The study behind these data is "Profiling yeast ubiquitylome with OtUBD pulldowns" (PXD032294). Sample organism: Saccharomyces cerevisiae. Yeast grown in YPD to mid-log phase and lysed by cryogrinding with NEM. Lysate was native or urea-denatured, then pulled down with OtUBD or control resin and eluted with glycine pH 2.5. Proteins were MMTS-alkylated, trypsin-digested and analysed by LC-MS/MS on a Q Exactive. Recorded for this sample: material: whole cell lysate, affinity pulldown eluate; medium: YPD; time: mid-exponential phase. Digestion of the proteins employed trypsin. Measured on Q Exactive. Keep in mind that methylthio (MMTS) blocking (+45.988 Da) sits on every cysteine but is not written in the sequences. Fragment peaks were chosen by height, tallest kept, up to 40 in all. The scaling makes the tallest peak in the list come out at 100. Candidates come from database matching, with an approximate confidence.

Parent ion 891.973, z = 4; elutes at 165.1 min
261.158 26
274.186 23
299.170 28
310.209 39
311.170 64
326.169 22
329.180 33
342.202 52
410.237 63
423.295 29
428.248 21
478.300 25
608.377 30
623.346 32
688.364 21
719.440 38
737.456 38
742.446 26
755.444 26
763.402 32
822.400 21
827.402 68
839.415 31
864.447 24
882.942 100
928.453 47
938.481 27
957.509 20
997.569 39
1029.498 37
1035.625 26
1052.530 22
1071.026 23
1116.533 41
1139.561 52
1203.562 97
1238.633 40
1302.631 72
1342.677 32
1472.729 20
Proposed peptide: IQSVPLVIGQFLEPIDQNTGIVSSTTGM[Oxidation]SYVVR [probable]
Share of listed intensity explained: 70%
Cleavages seen: 14 of 32
Protein: 26S proteasome regulatory subunit 6B homolog (RPT3, P33298)
Residues: 89-121
Organism: Saccharomyces cerevisiae
Observed mass: 3563.863 Da
Peak identities: internal-FL (261.158) | y(2) (274.186) | internal-IGQ (299.170) | internal-VPL (310.209) | b(3)-H2O (311.170) | internal-PID (326.169) | b(3) (329.180) | b(4)-H2O (410.237) | internal-PLVI (423.295) | b(4) (428.248) | internal-PLVIGQ (608.377) | y(5) (623.346) | b(7)-H2O (719.440) | b(7) (737.456) | y(7)-CH4SO (763.402) | y(7) (827.402) | y(8) (928.453) | y(9) (1029.498) | b(10) (1035.625) | y(10)-CH4SO (1052.530) | y(20)++ (1071.026) | y(10) (1116.533) | y(11)-CH4SO (1139.561) | y(11) (1203.562) | y(12)-CH4SO (1238.633) | y(12) (1302.631) | y(14) (1472.729)